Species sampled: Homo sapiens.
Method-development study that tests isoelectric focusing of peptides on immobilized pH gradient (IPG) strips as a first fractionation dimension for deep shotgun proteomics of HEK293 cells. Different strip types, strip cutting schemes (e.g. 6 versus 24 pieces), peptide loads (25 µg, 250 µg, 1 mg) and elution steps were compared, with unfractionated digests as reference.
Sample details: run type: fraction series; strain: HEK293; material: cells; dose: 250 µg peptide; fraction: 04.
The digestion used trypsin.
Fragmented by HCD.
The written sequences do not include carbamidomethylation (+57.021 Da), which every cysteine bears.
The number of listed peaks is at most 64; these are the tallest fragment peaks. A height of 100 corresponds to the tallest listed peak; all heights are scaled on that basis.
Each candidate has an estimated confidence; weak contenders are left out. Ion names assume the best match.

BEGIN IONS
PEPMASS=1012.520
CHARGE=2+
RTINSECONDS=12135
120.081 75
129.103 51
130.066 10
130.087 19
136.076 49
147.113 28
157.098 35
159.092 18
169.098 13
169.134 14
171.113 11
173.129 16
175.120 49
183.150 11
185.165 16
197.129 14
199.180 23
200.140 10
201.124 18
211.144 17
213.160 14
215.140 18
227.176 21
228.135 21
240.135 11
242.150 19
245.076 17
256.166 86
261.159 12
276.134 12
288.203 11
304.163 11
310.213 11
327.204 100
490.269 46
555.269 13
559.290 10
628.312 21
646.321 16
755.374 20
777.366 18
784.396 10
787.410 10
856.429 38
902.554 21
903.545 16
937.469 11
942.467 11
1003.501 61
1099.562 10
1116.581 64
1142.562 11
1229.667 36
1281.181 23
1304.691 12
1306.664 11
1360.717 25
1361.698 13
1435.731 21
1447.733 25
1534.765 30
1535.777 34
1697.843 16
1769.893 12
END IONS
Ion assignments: y1+ = 175.12 | y2+ = 304.16 | y4+ = 555.27 | y6+ = 755.37 | y7+ = 856.43 | y8+ = 1003.50 | y9+ = 1116.58 | y10+ = 1229.67 | y11+ = 1360.72 | y12+ = 1447.73 | y13+ = 1534.77 | y14+ = 1697.84 | b1+ = 157.10 | b2+ = 256.17 | b3+ = 327.20 | b4+ = 490.27 | y9-NH3+ = 1099.56 | b5-H2O+ = 559.29 | b6-H2O+ = 646.32 | b7-H2O+ = 777.37 | a1+ = 129.10 | VA internal = 171.11 | SL-CO internal = 173.13 | IL-CO internal = 199.18 | LN-CO internal = 200.14 | SL internal = 201.12 | IL internal = 227.18 | LN internal = 228.14 | LF internal = 261.16 | imm F = 120.08 | imm Y = 136.08 | y13+ 13C = 1535.78
ID: [Carbamyl]-IVAYSSMILFTSLNHER - firm
Modifications: carbamylation on the N-terminus | Formula: C90H142N24O27S | Monoisotopic mass: 2023.0197 Da | Matched intensity: 69% | Cleavages seen: 14 of 16 | Protein: Ataxin-10 (ATXN10, Q9UBB4) | Residues: 173-189 | Neutral mass: 2023.025 Da | Order taken from the database: S12-L13, N14-H15